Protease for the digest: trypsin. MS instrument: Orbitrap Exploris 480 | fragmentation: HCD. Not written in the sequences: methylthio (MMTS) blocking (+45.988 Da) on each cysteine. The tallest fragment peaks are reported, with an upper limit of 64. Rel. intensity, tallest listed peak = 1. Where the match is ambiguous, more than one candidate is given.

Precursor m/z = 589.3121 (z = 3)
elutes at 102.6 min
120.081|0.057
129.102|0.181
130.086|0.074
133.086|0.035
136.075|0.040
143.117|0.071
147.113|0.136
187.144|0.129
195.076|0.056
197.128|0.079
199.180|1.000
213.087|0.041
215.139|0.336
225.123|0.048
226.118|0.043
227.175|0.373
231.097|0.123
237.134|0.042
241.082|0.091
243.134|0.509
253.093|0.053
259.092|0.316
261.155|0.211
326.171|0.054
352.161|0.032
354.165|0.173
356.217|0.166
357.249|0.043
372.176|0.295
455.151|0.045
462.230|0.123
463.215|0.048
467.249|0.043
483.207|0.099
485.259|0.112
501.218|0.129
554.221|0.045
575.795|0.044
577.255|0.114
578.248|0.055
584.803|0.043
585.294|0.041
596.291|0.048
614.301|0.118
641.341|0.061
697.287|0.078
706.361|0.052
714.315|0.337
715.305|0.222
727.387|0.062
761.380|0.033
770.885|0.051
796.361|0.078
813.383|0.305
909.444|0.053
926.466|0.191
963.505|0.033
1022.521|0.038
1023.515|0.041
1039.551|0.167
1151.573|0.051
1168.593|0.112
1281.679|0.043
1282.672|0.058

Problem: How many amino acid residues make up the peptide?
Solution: Its length is 15 residues.

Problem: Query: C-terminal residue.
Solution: K, lysine.

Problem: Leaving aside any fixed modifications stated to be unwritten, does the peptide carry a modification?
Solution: Nope.

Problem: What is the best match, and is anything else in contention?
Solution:
* ILEELELIVHDSNNK (99%)

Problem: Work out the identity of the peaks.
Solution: 129.102 -> y1-H2O | 130.086 -> y1-NH3 | 147.113 -> y1 | 199.180 -> a2 | 215.139 -> LE-CO internal | 225.123 -> LE-H2O internal | 227.175 -> b2 | 231.097 -> EE-CO internal | 237.134 -> VH internal | 241.082 -> EE-H2O internal | 243.134 -> LE internal | 253.093 -> HD internal | 259.092 -> EE internal | 261.155 -> y2 | 352.161 -> VHD internal | 354.165 -> LEE-H2O internal | 356.217 -> b3 | 372.176 -> LEE internal | 462.230 -> y4 | 467.249 -> b4-H2O | 485.259 -> b4 | 501.218 -> EELE internal | 575.795 -> y10-H2O²⁺ | 577.255 -> y5 | 584.803 -> y10²⁺ | 641.341 -> y11²⁺ | 697.287 -> y6-NH3 | 714.315 -> y6 | 727.387 -> b6 | 761.380 -> y13-H2O²⁺ | 796.361 -> y7-NH3 | 813.383 -> y7 | 909.444 -> y8-NH3 | 926.466 -> y8 | 1022.521 -> y9-NH3 | 1039.551 -> y9 | 1151.573 -> y10-NH3 | 1168.593 -> y10 | 1281.679 -> y11 | 1282.672 -> y11 isotope